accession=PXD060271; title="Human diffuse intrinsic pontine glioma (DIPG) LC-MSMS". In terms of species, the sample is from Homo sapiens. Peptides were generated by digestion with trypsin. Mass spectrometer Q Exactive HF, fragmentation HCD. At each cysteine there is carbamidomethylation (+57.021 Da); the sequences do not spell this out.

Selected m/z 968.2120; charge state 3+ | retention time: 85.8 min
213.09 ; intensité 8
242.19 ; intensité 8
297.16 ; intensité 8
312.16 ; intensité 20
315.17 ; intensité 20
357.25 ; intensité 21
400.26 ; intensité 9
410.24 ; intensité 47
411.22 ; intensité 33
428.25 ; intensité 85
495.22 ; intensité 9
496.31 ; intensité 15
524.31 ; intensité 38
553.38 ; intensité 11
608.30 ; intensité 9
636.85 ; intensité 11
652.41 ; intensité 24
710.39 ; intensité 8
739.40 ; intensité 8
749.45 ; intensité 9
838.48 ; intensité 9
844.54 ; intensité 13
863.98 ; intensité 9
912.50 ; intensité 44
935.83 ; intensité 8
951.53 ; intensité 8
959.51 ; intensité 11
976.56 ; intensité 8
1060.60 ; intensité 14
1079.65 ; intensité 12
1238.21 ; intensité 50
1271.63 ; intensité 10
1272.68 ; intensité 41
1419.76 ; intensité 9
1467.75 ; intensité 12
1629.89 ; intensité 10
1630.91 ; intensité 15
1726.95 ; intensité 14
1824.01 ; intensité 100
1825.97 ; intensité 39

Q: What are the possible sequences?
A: GEKLPDVVLKPPPLFPDTDYKPVPLK
How sure: 99%

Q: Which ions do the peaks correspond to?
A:
213.09  PD internal
242.19  y2-H2O
297.16  b3-H2O
312.16  b6-NH3^2
315.17  b3
357.25  y3
400.26  a4
410.24  b4-H2O
411.22  b4-NH3
428.25  b4
524.31  PDVVL internal
553.38  y5
636.85  y11^2
652.41  PDVVLK internal
710.39  y12^2
739.40  b7
838.48  b8
844.54  y7
863.98  y15^2
912.50  y16^2
976.56  y17^2
1060.60  y9
1079.65  b10
1238.21  y22^2
1272.68  y11
1419.76  y12
1629.89  y14
1726.95  y15
1824.01  y16

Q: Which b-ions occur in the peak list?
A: b3, b4, b7, b8 and b10.

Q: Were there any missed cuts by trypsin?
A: Yes: after K3 (1 in all).

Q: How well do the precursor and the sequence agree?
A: That is an error of -3.9 ppm, since the calculated m/z is 968.2158.